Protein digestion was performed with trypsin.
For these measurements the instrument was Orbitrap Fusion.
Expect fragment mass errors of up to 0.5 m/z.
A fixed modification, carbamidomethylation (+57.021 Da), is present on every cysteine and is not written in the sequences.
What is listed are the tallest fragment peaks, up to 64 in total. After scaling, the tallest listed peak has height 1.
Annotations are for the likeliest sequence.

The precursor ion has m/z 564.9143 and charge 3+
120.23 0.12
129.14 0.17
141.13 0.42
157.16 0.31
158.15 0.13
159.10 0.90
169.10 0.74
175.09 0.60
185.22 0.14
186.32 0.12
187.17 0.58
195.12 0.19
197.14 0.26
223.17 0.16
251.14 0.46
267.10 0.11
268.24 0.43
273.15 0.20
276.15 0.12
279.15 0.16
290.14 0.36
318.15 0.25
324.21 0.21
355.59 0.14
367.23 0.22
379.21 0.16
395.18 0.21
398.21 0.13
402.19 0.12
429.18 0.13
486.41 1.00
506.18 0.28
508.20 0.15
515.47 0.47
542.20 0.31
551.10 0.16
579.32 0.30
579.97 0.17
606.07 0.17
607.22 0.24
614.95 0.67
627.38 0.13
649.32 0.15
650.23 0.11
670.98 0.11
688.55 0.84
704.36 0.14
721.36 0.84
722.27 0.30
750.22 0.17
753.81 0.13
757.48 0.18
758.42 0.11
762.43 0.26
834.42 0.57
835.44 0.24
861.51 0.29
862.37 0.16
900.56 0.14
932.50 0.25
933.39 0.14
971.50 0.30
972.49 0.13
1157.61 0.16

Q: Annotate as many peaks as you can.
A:
ion	m/z
y1	175.09
y2	290.14
y4	506.18
y5	607.22
y6	721.36
y7	834.42
y8	971.50
y8++	486.41
y9++	551.10
y10	1157.61
y10++	579.32
y11++	614.95
y12++	688.55
y13++	753.81
b2	187.17
b3	318.15
y1-H2O	157.16
y2-NH3	273.15
y3-NH3	402.19
b2-H2O	169.10
a2	159.10
a5	508.20
y6-NH3 or b7-H2O	704.36
imm(F)	120.23
y7 isotope	835.44

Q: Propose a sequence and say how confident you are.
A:
1. DAMFAGEHINTSEDR (prob. 0.99)

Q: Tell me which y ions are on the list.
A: y1, y2, y4, y5, y6, y7, y8, y9, y10, y11, y12 and y13.

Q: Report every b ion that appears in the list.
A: b2 and b3.

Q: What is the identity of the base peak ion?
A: m/z: 486.41 | Ion: y8++ | Description: the last 8 residues (HINTSEDR), charge 2+

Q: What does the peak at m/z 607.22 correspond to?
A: For m/z 607.22, the assignment is y5: the last 5 residues (TSEDR), charge 1+.